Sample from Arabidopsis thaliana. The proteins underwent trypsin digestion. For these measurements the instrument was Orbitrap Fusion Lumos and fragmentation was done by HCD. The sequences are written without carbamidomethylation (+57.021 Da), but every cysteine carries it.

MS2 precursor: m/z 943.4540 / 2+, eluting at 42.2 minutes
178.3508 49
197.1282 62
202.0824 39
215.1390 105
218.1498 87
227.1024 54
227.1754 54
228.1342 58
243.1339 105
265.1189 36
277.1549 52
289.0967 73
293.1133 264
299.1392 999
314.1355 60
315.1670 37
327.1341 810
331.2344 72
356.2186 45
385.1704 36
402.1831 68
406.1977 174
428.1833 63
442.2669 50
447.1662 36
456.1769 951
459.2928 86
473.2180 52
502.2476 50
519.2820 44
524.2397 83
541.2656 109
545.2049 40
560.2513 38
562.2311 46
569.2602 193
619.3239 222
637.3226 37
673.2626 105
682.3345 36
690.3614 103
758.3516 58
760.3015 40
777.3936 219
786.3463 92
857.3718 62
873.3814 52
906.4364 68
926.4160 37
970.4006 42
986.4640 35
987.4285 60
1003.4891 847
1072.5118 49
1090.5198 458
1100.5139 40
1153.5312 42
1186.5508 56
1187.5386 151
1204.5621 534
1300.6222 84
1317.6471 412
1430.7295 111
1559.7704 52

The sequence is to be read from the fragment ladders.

Since the precursor at m/z 943.4540 has charge 2+, its neutral mass is 1884.893 Da.

y series read C-terminus first; origin at water plus a proton (19.018):
y2 218.1498: +199.1320 = perhaps A + K (order unknown)
y3 331.2344: +113.0846 = L/I
y4 459.2928: +128.0584 = Q
y5 619.3239: +160.0311 = C(+57.02)
y6 690.3614: +71.0375 = A
y7 777.3936: +87.0322 = S
y8 906.4364: +129.0428 = E
y9 1003.4891: +97.0527 = P
y10 1090.5198: +87.0307 = S
y11 1204.5621: +114.0423 = N
y12 1317.6471: +113.0850 = L/I
y13 1430.7295: +113.0824 = L/I
y14 1559.7704: +129.0409 = E
Last y ion to MH+: 326.13 = tentatively Y + Y

The b series is read from the N-terminus and starts from a proton (1.007):
b2 327.1341: +326.1268 = tentatively Y + Y
b3 456.1769: +129.0428 = E
b4 569.2602: +113.0833 = L/I

What the steps support is [gap 326.1268]ELLNSPESACQL[gap 199.1320]; they leave the rest open. Read L as L or I.

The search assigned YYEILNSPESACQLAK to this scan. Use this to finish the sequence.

326.1268 = YY (calculated 326.127)
199.1320 = AK (calculated 199.132)
Total: 1884.893 Da calculated, 1884.893 Da from the precursor.

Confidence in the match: 0.99
Interpreted peaks:
* 218.1498 = y2 +AK
* 331.2344 = y3 +L
* 459.2928 = y4 +Q
* 619.3239 = y5 +C
* 690.3614 = y6 +A
* 777.3936 = y7 +S
* 906.4364 = y8 +E
* 1003.4891 = y9 +P
* 502.2476 = y9++
* 1090.5198 = y10 +S
* 1204.5621 = y11 +N
* 1317.6471 = y12 +L
* 1430.7295 = y13 +I
* 1559.7704 = y14 +E
* 327.1341 = b2 +YY
* 456.1769 = b3 +E
* 569.2602 = b4 +I
* 442.2669 = y4-NH3
* 986.4640 = y9-NH3
* 1072.5118 = y10-H2O
* 1186.5508 = y11-H2O
* 1187.5386 = y11-NH3
* 1300.6222 = y12-NH3
* 299.1392 = a2
* 428.1833 = a3
* 541.2656 = a4
* 202.0824 = internal NS
* 215.1390 = internal EI-CO
* 227.1024 = internal PE
* 227.1754 = internal IL
* 228.1342 = internal LN
* 243.1339 = internal EI
* 265.1189 = internal YE-CO
* 289.0967 = internal CQ
* 293.1133 = internal YE
* 314.1355 = internal SPE
* 315.1670 = internal LNS
* 356.2186 = internal EIL
* 385.1704 = internal PESA
* 402.1831 = internal CQL
* 406.1977 = internal YEI
* 447.1662 = internal SACQ
* 473.2180 = internal ACQL
* 519.2820 = internal YEIL
* 545.2049 = internal PESAC
* 673.2626 = internal PESACQ